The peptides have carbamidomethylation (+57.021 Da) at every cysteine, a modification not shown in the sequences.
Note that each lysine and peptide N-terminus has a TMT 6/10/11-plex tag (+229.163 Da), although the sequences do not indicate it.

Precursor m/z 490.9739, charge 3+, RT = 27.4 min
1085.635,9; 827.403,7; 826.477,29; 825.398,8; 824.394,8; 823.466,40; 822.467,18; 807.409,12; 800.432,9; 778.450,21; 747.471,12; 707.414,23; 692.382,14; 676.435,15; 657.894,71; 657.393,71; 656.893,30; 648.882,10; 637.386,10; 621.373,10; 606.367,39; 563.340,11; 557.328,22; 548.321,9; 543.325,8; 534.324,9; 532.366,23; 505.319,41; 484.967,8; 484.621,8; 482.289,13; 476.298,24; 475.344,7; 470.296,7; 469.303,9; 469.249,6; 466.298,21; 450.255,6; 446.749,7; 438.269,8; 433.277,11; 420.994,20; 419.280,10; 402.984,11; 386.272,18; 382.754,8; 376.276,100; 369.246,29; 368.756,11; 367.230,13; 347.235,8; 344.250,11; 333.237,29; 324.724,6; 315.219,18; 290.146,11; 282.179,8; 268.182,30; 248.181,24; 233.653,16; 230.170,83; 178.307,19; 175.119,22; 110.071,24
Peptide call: RPPLATTEK, high
PTMs: only the fixed ones | Formula: C60[13C]8H117N15[15N]2O18 | Monoisotopic mass: 1469.8972 Da | Matched intensity: 37% | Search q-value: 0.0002 | Residues whose order the peaks leave open: P2-L4
Fragment ions: 376.28 is y_1, 230.17 is whole tag, 505.32 is y_2, 606.37 is y_3, 707.41 is y_4, 466.30 is b_2-NH3, 778.45 is y_5, 386.27 is b_1, 233.65 is b_2-NH3++, 676.44 is b_4-NH3, 747.47 is b_5-NH3, 433.28 is b_6++, 1085.64 is y_8, 548.32 is b_8++, 534.32 is y_8-H2O++, 484.97 is prec-H2O+++, 543.33 is y_8++, 282.18 is b_3-NH3++, 347.24 is b_4++, 382.75 is b_5++

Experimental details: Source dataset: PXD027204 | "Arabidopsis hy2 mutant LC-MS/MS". The sample analysed here came from Arabidopsis thaliana. Experimental condition: strain: Col-4; material: seedlings; genotype: wild type; medium: half-strength Murashige and Skoog, 1% sucrose, agar; fraction: 5. Protein cleavage by trypsin. Instrument and fragmentation method: Orbitrap Fusion Lumos, HCD.